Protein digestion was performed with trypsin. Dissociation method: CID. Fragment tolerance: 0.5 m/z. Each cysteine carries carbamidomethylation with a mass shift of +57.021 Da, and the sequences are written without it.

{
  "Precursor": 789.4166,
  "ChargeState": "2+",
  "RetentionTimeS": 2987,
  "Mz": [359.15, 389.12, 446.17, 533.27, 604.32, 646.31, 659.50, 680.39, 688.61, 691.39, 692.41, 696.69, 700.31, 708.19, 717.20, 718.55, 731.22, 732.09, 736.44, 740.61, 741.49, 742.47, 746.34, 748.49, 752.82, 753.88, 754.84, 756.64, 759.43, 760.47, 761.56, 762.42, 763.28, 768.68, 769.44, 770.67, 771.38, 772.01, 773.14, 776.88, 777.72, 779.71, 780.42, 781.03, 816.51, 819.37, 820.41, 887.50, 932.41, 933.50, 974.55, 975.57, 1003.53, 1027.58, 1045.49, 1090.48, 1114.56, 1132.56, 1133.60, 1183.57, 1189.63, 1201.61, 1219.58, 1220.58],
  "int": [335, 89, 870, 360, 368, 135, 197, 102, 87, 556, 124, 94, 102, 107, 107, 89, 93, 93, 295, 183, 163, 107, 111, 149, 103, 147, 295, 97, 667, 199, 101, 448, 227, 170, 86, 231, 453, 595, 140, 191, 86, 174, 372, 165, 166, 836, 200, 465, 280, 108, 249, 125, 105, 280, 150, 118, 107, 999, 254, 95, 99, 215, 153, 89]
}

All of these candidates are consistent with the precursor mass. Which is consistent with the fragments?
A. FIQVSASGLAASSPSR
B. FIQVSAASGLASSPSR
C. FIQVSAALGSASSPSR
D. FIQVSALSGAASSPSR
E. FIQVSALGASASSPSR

Best fit: E

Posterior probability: 0.99
Ions assigned: 359.15 = y3, 446.17 = y4, 533.27 = y5, 604.32 = y6, 691.39 = y7, 762.42 = y8, 819.37 = y9, 932.41 = y10, 1003.53 = y11, 1090.48 = y12, 1189.63 = y13, 659.50 = y14++, 389.12 = b3, 646.31 = b6, 759.43 = b7, 816.51 = b8, 887.50 = b9, 974.55 = b10, 1045.49 = b11, 1132.56 = b12, 1219.58 = b13, 1027.58 = b11-H2O, 1114.56 = b12-H2O, 1201.61 = b13-H2O, 780.42 = precursor-H2O++, 692.41 = y7 isotope, 760.47 = b7 isotope, 763.28 = y8 isotope, 820.41 = y9 isotope, 933.50 = y10 isotope, 975.57 = b10 isotope, 1133.60 = b12 isotope, 1220.58 = b13 isotope